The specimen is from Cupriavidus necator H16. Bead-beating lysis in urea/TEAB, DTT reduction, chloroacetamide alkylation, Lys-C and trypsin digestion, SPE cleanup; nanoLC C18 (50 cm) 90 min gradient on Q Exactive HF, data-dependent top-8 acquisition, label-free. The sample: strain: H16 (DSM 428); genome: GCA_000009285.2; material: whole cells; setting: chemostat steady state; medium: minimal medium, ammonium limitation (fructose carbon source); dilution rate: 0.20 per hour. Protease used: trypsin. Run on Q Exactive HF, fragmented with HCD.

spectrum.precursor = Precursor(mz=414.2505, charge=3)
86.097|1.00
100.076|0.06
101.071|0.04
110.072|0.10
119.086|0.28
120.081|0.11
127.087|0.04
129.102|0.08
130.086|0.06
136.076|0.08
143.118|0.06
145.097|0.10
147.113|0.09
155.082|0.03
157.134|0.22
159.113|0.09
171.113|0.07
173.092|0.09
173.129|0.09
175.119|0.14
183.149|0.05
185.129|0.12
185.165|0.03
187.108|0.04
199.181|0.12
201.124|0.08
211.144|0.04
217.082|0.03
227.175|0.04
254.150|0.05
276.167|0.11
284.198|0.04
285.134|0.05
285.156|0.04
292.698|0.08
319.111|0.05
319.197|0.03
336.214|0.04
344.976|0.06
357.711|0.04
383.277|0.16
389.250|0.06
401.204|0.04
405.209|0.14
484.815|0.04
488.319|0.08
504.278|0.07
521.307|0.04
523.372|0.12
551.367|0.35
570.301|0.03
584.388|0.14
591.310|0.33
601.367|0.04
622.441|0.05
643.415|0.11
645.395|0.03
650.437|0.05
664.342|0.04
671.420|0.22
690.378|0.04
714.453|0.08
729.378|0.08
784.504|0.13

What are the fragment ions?
| m/z | ion |
|---|---|
| 175.12 | y1 +R |
| 276.17 | y2 +T |
| 405.21 | y3 +E |
| 504.28 | y4 +V |
| 591.31 | y5 +S |
| 690.38 | y6 +V |
| 383.28 | b3 +RLL |
| 551.37 | b5 +PA |
| 650.44 | b6 +V |
| 127.09 | b2-NH3++ |
| 523.37 | a5 |
| 622.44 | a6 |
| 86.10 | imm(L/I) |

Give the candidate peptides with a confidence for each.
RLLPAVSVETR
Estimated confidence: high, 99%

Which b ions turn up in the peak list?
b3, b5 and b6.

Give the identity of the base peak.
m/z 86.097 is due to imm(L/I), that is, the immonium ion of leucine or isoleucine.

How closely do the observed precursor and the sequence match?
theoretical_mz=414.2506; error=-0.2 ppm.

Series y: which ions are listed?
y1, y2, y3, y4, y5 and y6.